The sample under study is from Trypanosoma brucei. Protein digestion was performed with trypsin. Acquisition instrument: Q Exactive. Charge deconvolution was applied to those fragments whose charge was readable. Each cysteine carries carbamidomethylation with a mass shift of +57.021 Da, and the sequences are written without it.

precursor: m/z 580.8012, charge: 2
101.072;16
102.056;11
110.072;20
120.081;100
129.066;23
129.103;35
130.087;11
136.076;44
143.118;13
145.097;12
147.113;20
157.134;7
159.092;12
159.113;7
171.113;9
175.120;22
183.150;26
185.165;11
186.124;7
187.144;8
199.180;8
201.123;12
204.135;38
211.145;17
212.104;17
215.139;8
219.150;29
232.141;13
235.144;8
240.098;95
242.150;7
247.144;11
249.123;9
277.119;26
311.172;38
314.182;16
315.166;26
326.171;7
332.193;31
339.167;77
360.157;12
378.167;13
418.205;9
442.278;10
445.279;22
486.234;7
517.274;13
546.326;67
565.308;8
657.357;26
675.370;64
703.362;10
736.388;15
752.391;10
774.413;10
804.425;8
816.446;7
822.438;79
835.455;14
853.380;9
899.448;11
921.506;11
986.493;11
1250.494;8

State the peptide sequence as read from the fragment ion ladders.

The uncharged mass of the precursor at m/z 580.8012 (2+) is 1159.588 Da.

Beginning at water plus a proton (19.018), read the y ions from the C-terminus:
y1 147.113: +128.095 = K
y2 204.135: +57.022 = G
y3 332.193: +128.058 = Q
y4 445.279: +113.086 = L/I
y5 546.326: +101.047 = T
y6 675.370: +129.044 = E
y7 822.438: +147.068 = F
y8 921.506: +99.068 = V
Delta (MH+ - last y): 239.09 = residues left unassigned

b series, reading in from the N-terminus, initial value a proton (1.007):
b 240.098: +239.091 = residues left unassigned
b 339.167: +99.069 = V
b 486.234: +147.067 = F

That gives [239.091]VFETLQGK; these steps do not settle the rest. I and L are not distinguished.

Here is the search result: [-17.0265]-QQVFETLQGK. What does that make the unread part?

- [-17.0265]-QQ: calculated 239.091, observed 239.091
Whole peptide: calculated 1159.587 Da, measured 1159.588.

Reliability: very strong
Peak annotations:
101.072  immonium Q
102.056  immonium E
120.081  immonium F
129.103  y1-H2O
130.087  y1-NH3
147.113  y1
186.124  y2-H2O
187.144  int(TL-CO)
204.135  y2
212.104  a2
215.139  int(TL)
219.150  int(VF-CO)
240.098  b2
242.150  int(LQ)
247.144  int(VF)
249.123  int(FE-CO)
277.119  int(FE)
311.172  a3
314.182  y3-H2O
315.166  y3-NH3
332.193  y3
339.167  b3
360.157  int(FET-H2O)
378.167  int(FET)
445.279  y4
486.234  b4
546.326  y5
657.357  y6-H2O
675.370  y6
804.425  y7-H2O
822.438  y7
921.506  y8